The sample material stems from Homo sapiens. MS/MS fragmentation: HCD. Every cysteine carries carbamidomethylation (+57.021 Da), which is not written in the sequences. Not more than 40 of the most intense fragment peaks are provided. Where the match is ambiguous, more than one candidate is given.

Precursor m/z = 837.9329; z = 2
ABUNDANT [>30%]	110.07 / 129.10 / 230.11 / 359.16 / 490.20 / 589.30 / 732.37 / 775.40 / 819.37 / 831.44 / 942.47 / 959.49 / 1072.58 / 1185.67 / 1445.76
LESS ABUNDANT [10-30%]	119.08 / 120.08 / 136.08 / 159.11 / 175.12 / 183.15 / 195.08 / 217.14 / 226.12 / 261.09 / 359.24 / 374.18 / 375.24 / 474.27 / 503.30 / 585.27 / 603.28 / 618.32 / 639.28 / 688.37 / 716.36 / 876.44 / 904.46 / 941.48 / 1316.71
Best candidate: TQEMLLQVNDQSLR [firm]
Modifications: none | Elemental formula: C69H119N21O25S | Theoretical neutral mass: 1673.8407 Da | Error: +6.3 ppm | Source protein: Epidermal growth factor receptor kinase substrate 8-like protein 2 (EPS8L2, Q9H6S3) | Protein positions: 89-102 | Species: Homo sapiens | Precursor neutral mass: 1673.851 Da
Ions assigned: 175.12 y1; 230.11 b2; 261.09 EM internal; 359.16 b3; 374.18 EML internal; 375.24 y3; 490.20 b4; 503.30 y4; 603.28 b5; 618.32 y5; 716.36 b6; 732.37 y6; 831.44 y7; 941.48 y8-18; 942.47 y8-17; 959.49 y8; 1072.58 y9; 1185.67 y10; 1316.71 y11; 1445.76 y12